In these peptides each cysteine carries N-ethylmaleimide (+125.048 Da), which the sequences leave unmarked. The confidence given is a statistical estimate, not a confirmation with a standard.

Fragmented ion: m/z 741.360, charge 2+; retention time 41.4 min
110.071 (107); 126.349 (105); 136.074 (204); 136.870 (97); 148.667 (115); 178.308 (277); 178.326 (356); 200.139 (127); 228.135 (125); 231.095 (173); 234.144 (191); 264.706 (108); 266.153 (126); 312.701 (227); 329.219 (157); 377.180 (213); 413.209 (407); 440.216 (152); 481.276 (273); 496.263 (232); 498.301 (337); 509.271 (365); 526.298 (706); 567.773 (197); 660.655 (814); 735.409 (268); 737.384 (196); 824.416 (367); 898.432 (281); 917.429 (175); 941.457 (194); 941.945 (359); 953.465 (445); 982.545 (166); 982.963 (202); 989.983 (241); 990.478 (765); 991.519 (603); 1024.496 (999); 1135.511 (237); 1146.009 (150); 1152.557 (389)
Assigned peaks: 234.144 -> y(2) | 737.384 -> y(7) | 824.416 -> y(8) | 953.465 -> y(9) | 1024.496 -> y(10) | 1152.557 -> y(11) | 231.095 -> b(2) | 1135.511 -> b(11) | 329.219 -> y(3)-H2O | 567.773 -> y(11)-H2O^2 | 440.216 -> b(4)-H2O
Assignment: ETVQAESSMTALSK
Probability correct: 0.99
Mods: none; Formula: C60H104N16O25S; Monoisotopic mass: 1480.7079 Da; Cleavages seen: 8 of 13; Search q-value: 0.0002; Measured neutral mass: 1480.705 Da; Stretches of unproven order: E1-T2, S8-A11, S13-K14

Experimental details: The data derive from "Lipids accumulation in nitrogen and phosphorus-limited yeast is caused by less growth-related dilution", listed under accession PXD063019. Organisms in this study: Yarrowia lipolytica and Rhodotorula toruloides. Sample details: strain: IFO0880; material: cells; method: label-free data-dependent acquisition, Orbitrap Fusion Lumos. The proteins were cleaved with trypsin. Fragmentation technique: HCD.